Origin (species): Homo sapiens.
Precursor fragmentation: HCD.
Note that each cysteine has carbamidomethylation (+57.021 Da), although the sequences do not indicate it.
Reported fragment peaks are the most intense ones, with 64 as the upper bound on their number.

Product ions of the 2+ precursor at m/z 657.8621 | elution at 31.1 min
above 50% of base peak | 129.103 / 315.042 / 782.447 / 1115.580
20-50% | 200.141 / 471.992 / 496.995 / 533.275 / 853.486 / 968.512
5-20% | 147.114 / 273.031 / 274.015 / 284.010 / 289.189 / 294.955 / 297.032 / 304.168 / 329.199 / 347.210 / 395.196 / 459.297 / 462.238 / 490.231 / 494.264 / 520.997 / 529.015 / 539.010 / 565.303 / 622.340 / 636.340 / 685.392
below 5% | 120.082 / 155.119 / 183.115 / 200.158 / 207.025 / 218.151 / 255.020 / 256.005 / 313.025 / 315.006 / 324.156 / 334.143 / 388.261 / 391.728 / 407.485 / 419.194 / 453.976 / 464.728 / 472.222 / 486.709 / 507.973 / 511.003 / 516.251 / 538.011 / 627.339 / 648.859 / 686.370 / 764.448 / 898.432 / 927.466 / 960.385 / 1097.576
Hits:
* AKFDAPPEAVAAK (confident)
Formula: C60H95N15O18
Theoretical neutral mass: 1313.6980 Da
Precursor error: +8.9 ppm
Matched intensity: 63%
Source protein: Secretoglobin family 1D member 2 (SCGB1D2, O95969)
Protein positions: 47-59
Taxon: Homo sapiens
Annotated peaks:
120.082  immonium F
129.103  y1-H2O
147.114  y1
183.115  b2-NH3
200.141  b2
218.151  y2
289.189  y3
324.156  int(PPE)
329.199  b3-H2O
334.143  int(FDA)
347.210  b3
388.261  y4
391.728  y8^2
395.196  int(APPE)
459.297  y5
462.238  b4
494.264  int(PPEAV)
516.251  b5-NH3
533.275  b5
565.303  int(PPEAVA)
622.340  y12^2
648.859  p-H2O^2
685.392  y7
782.447  y8
853.486  y9
927.466  b9
968.512  y10
1097.576  b11
1115.580  y11